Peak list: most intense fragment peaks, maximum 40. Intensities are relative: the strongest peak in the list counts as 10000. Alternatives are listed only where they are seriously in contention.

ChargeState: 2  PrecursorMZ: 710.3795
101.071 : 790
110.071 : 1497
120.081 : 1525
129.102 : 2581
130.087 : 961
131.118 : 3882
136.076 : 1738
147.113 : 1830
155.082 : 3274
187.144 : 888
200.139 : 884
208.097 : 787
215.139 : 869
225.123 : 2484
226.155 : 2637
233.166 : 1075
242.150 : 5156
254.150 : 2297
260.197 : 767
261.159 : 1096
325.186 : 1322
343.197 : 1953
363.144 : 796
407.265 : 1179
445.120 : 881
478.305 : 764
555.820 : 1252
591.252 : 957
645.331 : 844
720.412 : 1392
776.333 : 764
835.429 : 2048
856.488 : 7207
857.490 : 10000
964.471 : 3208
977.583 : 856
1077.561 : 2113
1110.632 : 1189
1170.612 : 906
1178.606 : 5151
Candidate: LQTLEDQNAFLK, probability 0.99
PTMs: none
Molecular formula: C63H102N16O21
Theoretical neutral mass: 1418.7405 Da
Cleavages seen: 9 of 11
Order not fixed by the main ion series: L1-Q2, Q7-N8
Peak labels:
mz,ion
147.113,y1
260.197,y2
407.265,y3
478.305,y4
720.412,y6
835.429,y7
964.471,y8
1077.561,y9
1178.606,y10
242.150,b2
343.197,b3
129.102,y1-H2O
130.087,y1-NH3
225.123,b2-NH3
325.186,b3-H2O
101.071,Imm-Q
120.081,Imm-F

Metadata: The sample was obtained from Maribacter sp. MAR_2009_72. Experimental condition: strain: MAR_2009_72 (DSM 29384); material: cells; medium: HaHa_100V with 0.3 g/L casamino acids; treatment: galactose; dose: 2 g/L; time: harvest at OD600 0.25. Digestion enzyme: trypsin. Mass spectrometer Q Exactive HF, fragmentation HCD.